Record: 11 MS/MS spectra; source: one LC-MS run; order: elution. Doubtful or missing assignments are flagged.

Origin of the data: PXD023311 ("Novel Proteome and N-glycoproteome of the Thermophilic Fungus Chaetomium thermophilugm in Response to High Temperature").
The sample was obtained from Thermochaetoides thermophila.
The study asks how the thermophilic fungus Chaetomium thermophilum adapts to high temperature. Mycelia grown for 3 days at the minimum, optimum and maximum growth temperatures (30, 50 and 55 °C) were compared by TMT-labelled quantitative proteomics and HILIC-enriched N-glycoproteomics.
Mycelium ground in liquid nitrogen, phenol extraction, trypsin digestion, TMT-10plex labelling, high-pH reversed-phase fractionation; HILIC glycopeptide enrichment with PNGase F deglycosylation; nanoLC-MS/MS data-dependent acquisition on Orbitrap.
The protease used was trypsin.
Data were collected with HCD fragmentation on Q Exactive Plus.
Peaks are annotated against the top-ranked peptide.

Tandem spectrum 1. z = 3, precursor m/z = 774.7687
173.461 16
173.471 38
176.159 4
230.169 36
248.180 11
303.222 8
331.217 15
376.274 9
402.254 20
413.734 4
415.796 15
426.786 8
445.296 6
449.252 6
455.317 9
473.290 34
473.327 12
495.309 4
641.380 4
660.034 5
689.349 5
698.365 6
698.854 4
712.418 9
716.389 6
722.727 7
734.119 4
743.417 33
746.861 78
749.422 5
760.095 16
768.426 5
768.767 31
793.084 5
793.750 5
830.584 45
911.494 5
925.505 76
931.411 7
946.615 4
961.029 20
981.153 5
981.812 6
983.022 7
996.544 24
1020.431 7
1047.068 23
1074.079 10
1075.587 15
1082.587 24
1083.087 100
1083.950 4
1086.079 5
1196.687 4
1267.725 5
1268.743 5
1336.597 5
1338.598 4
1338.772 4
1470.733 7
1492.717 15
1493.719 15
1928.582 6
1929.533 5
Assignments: 230.169 [whole tag]; 303.222 [a1]; 331.217 [b1]; 376.274 [y1]; 402.254 [b2]; 415.796 [y3^2]; 445.296 [a3]; 455.317 [y2-18]; 473.290 [b3]; 473.327 [y2]; 641.380 [b5]; 712.418 [b6]; 768.767 [parent-18^3]; 830.584 [y3]; 961.029 [y16^2]; 996.544 [y17^2]; 1196.687 [y7]; 1267.725 [y8]; 1338.772 [y9]; 1492.717 [b15]; 1493.719 [b15 13C]
What it could be:
- (+229.16)-TAAPAANASAASAADK(+229.16)PK(+229.16) with a sodium ion in place of a proton (+21.982 Da); the site is not settled, 0.90

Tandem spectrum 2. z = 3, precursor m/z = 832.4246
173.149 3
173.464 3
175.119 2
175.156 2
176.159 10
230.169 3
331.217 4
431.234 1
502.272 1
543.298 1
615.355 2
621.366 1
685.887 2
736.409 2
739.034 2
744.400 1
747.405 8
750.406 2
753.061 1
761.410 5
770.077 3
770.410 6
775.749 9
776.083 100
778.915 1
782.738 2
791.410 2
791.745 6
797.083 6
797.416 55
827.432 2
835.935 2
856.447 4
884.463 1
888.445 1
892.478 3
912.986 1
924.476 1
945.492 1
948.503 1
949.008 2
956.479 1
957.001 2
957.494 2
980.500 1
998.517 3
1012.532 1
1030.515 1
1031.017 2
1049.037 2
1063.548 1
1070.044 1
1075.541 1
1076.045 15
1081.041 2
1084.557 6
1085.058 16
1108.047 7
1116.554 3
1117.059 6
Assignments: 175.119 [y1]; 230.169 [whole tag]; 431.234 [y4]; 502.272 [y5]; 615.355 [y6]; 744.400 [y7]; 761.410 [b4]; 827.432 [y8-64]; 892.478 [y14-64^2]; 924.476 [y14^2]; 956.479 [y9-64]; 1030.515 [y16-18^2]; 1031.017 [y16-17^2]
What it could be:
- (+229.16)-M(+57.02)TEINNK(+229.16)EEM(+15.99)ELAQAGR, 0.30
- (+229.16)-MTE(+57.02)INNK(+229.16)EEM(+15.99)ELAQAGR, 0.10
The peaks do not settle the modification site.

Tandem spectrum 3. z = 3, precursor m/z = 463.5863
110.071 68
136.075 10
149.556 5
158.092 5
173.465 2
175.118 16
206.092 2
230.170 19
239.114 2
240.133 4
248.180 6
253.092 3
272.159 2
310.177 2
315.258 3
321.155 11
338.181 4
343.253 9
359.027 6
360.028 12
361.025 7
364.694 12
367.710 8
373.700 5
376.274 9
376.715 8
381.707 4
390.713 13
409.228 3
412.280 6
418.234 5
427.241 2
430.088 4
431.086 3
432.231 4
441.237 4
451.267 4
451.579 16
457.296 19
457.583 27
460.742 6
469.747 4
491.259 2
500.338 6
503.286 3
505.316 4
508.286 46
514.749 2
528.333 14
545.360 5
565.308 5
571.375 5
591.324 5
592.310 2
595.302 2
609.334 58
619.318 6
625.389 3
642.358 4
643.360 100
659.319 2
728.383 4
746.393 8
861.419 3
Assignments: 110.071 [Imm-H]; 136.075 [Imm-Y]; 158.092 [y1-17]; 175.118 [y1]; 230.170 [whole tag]; 239.114 [internal HT]; 253.092 [internal N(+0.98)H]; 272.159 [internal TGL]; 315.258 [a1]; 321.155 [y2-17]; 338.181 [y2]; 343.253 [b1]; 364.694 [y6-18^2]; 373.700 [y6^2]; 381.707 [b5-18^2]; 390.713 [b5^2]; 432.231 [b6-18^2]; 441.237 [b6^2]; 451.267 [y3]; 457.296 [b2]; 457.583 [parent-18^3]; 460.742 [b7-18^2]; 469.747 [b7^2]; 491.259 [y4-17]; 500.338 [a3]; 508.286 [y4]; 514.749 [y9-18^2]; 528.333 [b3]; 591.324 [y5-18]; 592.310 [y5-17]; 609.334 [y5]; 643.360 [b4]; 728.383 [y6-18]; 746.393 [y6]; 861.419 [y7]
What it could be:
- (+229.16)-LNAN(+0.98)HTGLYR, 0.99
Calculated mass: 1387.7411 Da
Mass error: -2.9 ppm
Order not fixed by the main ion series: none

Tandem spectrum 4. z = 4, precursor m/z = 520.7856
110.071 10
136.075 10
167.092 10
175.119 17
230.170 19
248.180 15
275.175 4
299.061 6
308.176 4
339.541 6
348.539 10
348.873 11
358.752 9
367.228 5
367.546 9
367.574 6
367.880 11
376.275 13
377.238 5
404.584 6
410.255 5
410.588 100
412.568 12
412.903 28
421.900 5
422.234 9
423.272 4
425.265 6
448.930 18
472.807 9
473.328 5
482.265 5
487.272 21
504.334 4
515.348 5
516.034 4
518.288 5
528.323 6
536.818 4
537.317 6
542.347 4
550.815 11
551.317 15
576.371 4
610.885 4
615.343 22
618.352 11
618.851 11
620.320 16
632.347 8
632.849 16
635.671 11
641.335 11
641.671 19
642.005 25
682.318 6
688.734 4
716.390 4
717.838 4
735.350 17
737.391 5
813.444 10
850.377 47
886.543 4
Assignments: 175.119 [y1]; 230.170 [whole tag]; 358.752 [y4^2]; 367.574 [y7^3]; 377.238 [b1]; 410.588 [y8^3]; 423.272 [y5^2]; 448.930 [y9^3]; 472.807 [y6^2]; 487.272 [y10^3]; 515.348 [y2-17]; 516.034 [parent-18^4]; 542.347 [y7-17^2]; 620.320 [b3]; 635.671 [b12^3]; 682.318 [b9^2]; 717.838 [b10^2]; 735.350 [b4]; 850.377 [b5]
What it could be:
- (+229.16)-FQDDDERVEAIK(+229.16)R selected as M+1, 0.99
Calculated mass: 2078.1162 Da
Order not fixed by the main ion series: Q2-D3, I11-K12

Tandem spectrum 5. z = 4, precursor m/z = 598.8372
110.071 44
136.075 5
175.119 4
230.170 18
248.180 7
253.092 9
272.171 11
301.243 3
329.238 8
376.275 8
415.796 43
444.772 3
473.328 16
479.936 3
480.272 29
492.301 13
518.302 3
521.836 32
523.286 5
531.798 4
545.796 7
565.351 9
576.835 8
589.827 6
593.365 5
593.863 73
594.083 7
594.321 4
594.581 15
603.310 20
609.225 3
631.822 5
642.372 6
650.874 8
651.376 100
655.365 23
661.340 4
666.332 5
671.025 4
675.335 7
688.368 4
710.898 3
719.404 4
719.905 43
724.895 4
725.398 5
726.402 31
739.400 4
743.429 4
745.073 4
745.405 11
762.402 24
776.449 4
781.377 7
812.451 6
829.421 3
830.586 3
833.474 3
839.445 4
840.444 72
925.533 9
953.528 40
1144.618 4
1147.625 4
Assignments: 110.071 [Imm-H]; 136.075 [Imm-Y]; 230.170 [whole tag]; 253.092 [internal HD]; 301.243 [a1]; 329.238 [b1]; 376.275 [y1]; 415.796 [y3^2]; 473.328 [y2]; 480.272 [y9^3]; 492.301 [b2]; 521.836 [y5^2]; 545.796 [b7^2]; 565.351 [y6^2]; 593.863 [y7^2]; 594.083 [parent-18^4]; 603.310 [b8^2]; 631.822 [b9^2]; 642.372 [y8-18^2]; 651.376 [y8^2]; 655.365 [b3]; 666.332 [b10-18^2]; 675.335 [b10^2]; 688.368 [y14^3]; 710.898 [y9-18^2]; 719.905 [y9^2]; 726.402 [b4]; 776.449 [y10^2]; 781.377 [b12^2]; 812.451 [a5]; 830.586 [y3]; 833.474 [y11^2]; 840.444 [b5]; 925.533 [a6]; 953.528 [b6]
What it could be:
- (+229.16)-VYYANLHDGSPDK(+229.16)PK(+229.16) selected as M+1, 0.99
Calculated mass: 2390.3203 Da
Order not fixed by the main ion series: P11-D12

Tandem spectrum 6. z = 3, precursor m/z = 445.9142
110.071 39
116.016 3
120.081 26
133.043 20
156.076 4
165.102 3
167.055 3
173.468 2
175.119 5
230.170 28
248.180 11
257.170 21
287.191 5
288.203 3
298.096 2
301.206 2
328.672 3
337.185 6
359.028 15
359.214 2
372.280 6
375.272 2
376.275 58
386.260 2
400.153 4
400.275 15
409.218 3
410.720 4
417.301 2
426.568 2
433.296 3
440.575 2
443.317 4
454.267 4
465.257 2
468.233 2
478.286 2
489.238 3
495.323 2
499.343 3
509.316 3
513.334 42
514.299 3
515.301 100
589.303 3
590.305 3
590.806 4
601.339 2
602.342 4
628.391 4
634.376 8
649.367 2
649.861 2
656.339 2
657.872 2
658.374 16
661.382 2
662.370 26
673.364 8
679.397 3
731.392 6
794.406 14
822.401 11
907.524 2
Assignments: 110.071 [Imm-H]; 120.081 [Imm-F]; 133.043 [Imm-C(cam)]; 230.170 [whole tag]; 257.170 [y2^2]; 287.191 [b1]; 298.096 [internal C(+57.02)H]; 328.672 [y3-17^2]; 337.185 [y3^2]; 372.280 [a2]; 376.275 [y1]; 400.275 [b2]; 410.720 [y4^2]; 468.233 [y5^2]; 495.323 [y2-18]; 513.334 [y2]; 515.301 [b3]; 634.376 [a4]; 656.339 [y3-17]; 662.370 [b4]; 673.364 [y3]; 794.406 [a5]; 822.401 [b5]
What it could be:
- (+229.16)-GIDFC(+57.02)HK(+229.16) selected as M+1, 0.99
Calculated mass: 1333.7218 Da
Order not fixed by the main ion series: none

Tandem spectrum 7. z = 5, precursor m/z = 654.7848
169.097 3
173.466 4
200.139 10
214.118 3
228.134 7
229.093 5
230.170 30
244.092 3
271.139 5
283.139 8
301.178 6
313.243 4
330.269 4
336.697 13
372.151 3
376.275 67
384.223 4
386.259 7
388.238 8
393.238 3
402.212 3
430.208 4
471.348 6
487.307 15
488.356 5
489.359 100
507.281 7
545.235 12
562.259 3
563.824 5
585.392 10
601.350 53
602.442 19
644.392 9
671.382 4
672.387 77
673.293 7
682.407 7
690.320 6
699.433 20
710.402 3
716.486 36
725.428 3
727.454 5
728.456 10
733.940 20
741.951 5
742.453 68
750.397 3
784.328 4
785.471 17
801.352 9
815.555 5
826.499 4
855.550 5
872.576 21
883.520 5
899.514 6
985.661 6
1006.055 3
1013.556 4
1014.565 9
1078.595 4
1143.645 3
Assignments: 169.097 [internal PA]; 200.139 [internal LN-28]; 214.118 [internal VN]; 228.134 [internal LN]; 229.093 [internal NN]; 230.170 [whole tag]; 244.092 [internal DQ]; 271.139 [internal GVN]; 283.139 [internal PAN]; 372.151 [internal DQQ]; 376.275 [y1]; 384.223 [internal LGVN]; 388.238 [b2]; 430.208 [internal PANF]; 471.348 [y2-18]; 487.307 [b3]; 489.359 [y2]; 545.235 [internal PANFD]; 585.392 [internal NLK(+229.16)]; 601.350 [b4]; 602.442 [y3]; 644.392 [a5]; 672.387 [b5]; 673.293 [internal PANFDQ]; 699.433 [internal NNLK(+229.16)]; 716.486 [y4]; 733.940 [b10-17^2]; 742.453 [b10^2]; 785.471 [b6]; 815.555 [y5]; 826.499 [b12^2]; 855.550 [y6-17]; 872.576 [y6]; 883.520 [b13^2]; 899.514 [b7]; 985.661 [y7]; 1006.055 [b15-17^2]; 1013.556 [b8]; 1014.565 [b15^2]; 1078.595 [b16^2]
What it could be:
- (+229.16)-ASVNALNNLK(+229.16)PANFDQQLGVNIIK(+229.16) selected as M+1, 0.98
Calculated mass: 3267.8912 Da
Order not fixed by the main ion series: A1-S2, L9-K10, P11-A12, F14-D15

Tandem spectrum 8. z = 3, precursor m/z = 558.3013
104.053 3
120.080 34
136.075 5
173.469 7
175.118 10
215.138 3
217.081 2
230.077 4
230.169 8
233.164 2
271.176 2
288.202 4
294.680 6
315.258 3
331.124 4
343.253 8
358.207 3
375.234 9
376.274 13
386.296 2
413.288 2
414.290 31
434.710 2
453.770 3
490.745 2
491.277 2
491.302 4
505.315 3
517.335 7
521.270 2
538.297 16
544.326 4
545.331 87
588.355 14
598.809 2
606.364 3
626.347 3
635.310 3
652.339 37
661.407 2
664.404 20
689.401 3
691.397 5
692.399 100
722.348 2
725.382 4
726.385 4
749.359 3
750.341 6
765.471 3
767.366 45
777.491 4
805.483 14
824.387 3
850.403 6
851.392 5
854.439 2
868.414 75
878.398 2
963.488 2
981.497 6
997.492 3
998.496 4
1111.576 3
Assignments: 104.053 [Imm-M]; 120.080 [Imm-F]; 136.075 [Imm-Y]; 175.118 [y1]; 215.138 [internal IT]; 217.081 [internal TN(+0.98)]; 230.077 [internal N(+0.98)N]; 230.169 [whole tag]; 271.176 [y2-17]; 288.202 [y2]; 315.258 [a1]; 331.124 [internal TN(+0.98)N]; 343.253 [b1]; 358.207 [y3-17]; 375.234 [y3]; 386.296 [a2]; 414.290 [b2]; 434.710 [y7^2]; 517.335 [a3]; 521.270 [y4-17]; 538.297 [y4]; 545.331 [b3]; 635.310 [y5-17]; 652.339 [y5]; 664.404 [a4]; 692.399 [b4]; 749.359 [y6-18]; 750.341 [y6-17]; 767.366 [y6]; 777.491 [a5]; 805.483 [b5]; 850.403 [y7-18]; 851.392 [y7-17]; 868.414 [y7]; 963.488 [y8-18]; 981.497 [y8]
What it could be:
- (+229.16)-LAMFITN(+0.98)NYSIR, 0.98
Calculated mass: 1671.8857 Da
Mass error: -2.2 ppm
Order not fixed by the main ion series: none

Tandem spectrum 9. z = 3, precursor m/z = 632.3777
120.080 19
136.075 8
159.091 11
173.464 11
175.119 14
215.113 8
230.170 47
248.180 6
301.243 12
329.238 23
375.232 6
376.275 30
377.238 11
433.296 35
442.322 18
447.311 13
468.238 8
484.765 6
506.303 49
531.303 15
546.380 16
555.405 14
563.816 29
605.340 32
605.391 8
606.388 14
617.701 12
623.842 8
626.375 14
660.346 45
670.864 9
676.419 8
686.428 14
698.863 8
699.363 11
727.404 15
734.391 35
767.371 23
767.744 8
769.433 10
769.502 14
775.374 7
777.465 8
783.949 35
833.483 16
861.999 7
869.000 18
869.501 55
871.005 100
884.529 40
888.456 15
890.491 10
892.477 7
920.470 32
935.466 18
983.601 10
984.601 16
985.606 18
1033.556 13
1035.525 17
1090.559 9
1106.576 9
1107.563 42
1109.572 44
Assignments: none
What it could be: no reliable match

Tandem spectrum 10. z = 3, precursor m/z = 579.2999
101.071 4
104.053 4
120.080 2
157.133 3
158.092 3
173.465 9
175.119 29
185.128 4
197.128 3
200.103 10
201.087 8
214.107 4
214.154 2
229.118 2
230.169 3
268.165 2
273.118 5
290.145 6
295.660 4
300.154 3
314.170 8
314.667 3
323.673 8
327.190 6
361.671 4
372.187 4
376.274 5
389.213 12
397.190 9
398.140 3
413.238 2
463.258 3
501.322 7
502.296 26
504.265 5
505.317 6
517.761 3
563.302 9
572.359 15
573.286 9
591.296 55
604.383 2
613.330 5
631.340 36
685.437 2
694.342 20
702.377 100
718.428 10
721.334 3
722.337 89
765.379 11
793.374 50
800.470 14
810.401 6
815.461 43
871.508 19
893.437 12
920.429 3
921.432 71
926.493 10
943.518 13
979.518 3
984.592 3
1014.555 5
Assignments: 101.071 [Imm-Q]; 104.053 [Imm-M]; 157.133 [internal IA-28]; 158.092 [y1-17]; 175.119 [y1]; 185.128 [internal IA]; 200.103 [internal AQ]; 201.087 [internal AE]; 230.169 [whole tag]; 273.118 [y2-17]; 290.145 [y2]; 314.170 [internal IAE]; 372.187 [y3-17]; 389.213 [y3]; 413.238 [internal AELV]; 463.258 [y8-18^2]; 502.296 [y4]; 504.265 [b2]; 563.302 [a3]; 591.296 [b3]; 613.330 [y5-18]; 631.340 [y5]; 694.342 [a4]; 702.377 [y6]; 722.337 [b4]; 765.379 [a5]; 793.374 [b5]; 815.461 [y7]; 893.437 [a6]; 921.432 [b6]; 926.493 [y8-17]; 943.518 [y8]; 1014.555 [y9]
What it could be:
- (+229.16)-Q(-17.03)YSMAQIAELVDR, 0.75

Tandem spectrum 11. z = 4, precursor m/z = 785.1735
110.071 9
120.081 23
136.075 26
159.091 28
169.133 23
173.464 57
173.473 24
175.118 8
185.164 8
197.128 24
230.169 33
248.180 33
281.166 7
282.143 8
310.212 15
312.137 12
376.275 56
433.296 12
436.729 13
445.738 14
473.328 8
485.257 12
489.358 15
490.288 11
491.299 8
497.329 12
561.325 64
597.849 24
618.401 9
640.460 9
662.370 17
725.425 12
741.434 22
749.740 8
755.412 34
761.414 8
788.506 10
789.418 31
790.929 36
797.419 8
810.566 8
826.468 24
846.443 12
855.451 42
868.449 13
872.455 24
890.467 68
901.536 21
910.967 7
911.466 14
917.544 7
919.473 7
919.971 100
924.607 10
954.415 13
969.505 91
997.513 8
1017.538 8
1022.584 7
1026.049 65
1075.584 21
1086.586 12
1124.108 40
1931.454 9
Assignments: 110.071 [Imm-H]; 159.091 [Imm-W]; 169.133 [internal PV-28]; 197.128 [internal PV]; 230.169 [whole tag]; 310.212 [internal PVL]; 376.275 [y1]; 489.358 [y2]; 490.288 [b2]; 497.329 [b3-64]; 561.325 [b3]; 597.849 [y7^2]; 662.370 [y8^2]; 725.425 [b5-64]; 749.740 [y16^3]; 755.412 [y9^2]; 789.418 [b5]; 790.929 [y10^2]; 826.468 [b6-64]; 846.443 [y11-18^2]; 855.451 [y11^2]; 872.455 [b6-18]; 890.467 [b6]; 901.536 [y5]; 910.967 [y12-18^2]; 911.466 [y12-17^2]; 919.971 [y12^2]; 969.505 [y13^2]; 1017.538 [y14-17^2]; 1022.584 [b8-64]; 1026.049 [y14^2]; 1075.584 [y15^2]; 1086.586 [b8]; 1124.108 [y16^2]
What it could be:
- (+229.16)-M(+15.99)LAPMTPVLVEEAWEHRPEWLK(+229.16) selected as M+1, 0.98
Calculated mass: 3135.6655 Da
Order not fixed by the main ion series: M1-L2, P4-M5, H16-R17, P18-W20